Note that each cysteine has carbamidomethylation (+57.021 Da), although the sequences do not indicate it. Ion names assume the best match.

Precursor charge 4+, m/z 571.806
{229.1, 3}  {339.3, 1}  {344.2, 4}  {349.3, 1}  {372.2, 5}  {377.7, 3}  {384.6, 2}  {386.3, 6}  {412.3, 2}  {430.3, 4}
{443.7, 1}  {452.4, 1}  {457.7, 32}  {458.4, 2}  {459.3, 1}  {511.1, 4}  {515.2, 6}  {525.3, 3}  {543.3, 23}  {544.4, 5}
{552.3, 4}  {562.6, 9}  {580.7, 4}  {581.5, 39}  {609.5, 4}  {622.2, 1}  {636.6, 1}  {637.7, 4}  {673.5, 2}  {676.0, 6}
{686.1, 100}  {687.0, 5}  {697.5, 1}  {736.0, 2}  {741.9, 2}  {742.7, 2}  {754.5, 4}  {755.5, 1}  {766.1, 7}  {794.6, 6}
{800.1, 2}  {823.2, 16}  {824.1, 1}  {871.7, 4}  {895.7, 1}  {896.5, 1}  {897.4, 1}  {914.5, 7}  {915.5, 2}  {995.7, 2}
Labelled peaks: 637.7 y11(2+) | 686.1 y12(2+) | 766.1 y13(2+) | 794.6 y14(2+) | 430.3 b4 | 543.3 b5 | 754.5 b8 | 914.5 b9 | 562.6 b11(2+) | 457.7 y12(3+) or b9(2+) | 823.2 y15(2+) or b16(2+) | 544.4 b5+i | 755.5 b8+i | 915.5 b9+i
Likeliest peptide: CVIGLPGGCPLGPRPIDQHIK
Match probability: 0.99
PTMs: only the fixed ones | Explained intensity: 63% | Cleavages seen: 7 of 20 | Source protein: UDP-N-acetylglucosamine 1-carboxyvinyltransferase 2 (murA2, P65456) | Protein positions: 110-130 | Neutral mass: 2283.195 Da

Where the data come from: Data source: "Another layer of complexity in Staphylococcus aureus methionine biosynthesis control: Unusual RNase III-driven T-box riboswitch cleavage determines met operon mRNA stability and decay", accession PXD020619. The sample was obtained from Staphylococcus aureus subsp. aureus str. Newman. Protease for the digest: trypsin. Fragment masses are of low resolution, good to about 0.5 m/z.